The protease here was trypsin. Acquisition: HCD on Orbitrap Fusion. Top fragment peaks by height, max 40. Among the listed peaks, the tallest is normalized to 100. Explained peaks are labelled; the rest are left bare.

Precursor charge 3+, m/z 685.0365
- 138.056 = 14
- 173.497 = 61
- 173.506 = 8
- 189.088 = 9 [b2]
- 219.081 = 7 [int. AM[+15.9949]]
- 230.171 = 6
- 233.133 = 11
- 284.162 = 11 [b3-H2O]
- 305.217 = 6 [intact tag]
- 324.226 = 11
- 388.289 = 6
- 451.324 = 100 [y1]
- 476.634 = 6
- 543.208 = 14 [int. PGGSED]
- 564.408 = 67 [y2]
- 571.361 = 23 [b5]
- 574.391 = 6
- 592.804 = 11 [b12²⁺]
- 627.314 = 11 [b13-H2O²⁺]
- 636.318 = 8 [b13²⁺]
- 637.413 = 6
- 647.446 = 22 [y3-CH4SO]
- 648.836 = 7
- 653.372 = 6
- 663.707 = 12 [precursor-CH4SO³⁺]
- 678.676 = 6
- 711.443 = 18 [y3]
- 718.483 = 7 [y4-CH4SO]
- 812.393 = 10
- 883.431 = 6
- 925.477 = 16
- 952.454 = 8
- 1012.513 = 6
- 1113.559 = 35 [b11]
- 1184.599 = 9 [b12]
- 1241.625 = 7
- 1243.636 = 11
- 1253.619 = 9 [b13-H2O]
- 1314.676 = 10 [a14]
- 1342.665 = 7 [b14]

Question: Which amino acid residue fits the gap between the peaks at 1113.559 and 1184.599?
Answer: Difference 71.040, in line with alanine (A) (residue mass 71.037).

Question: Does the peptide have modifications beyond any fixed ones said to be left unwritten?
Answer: Reportable modification: yes; oxidation on M15 and a TMTpro tag on K17.

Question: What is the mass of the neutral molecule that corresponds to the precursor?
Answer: The m/z less the proton mass (1.00728), all multiplied by 3, is 2052.088 Da.

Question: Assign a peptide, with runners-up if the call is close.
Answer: TSILRPGGSEDASAM[+15.9949]LK[+304.2071]
How sure: almost certain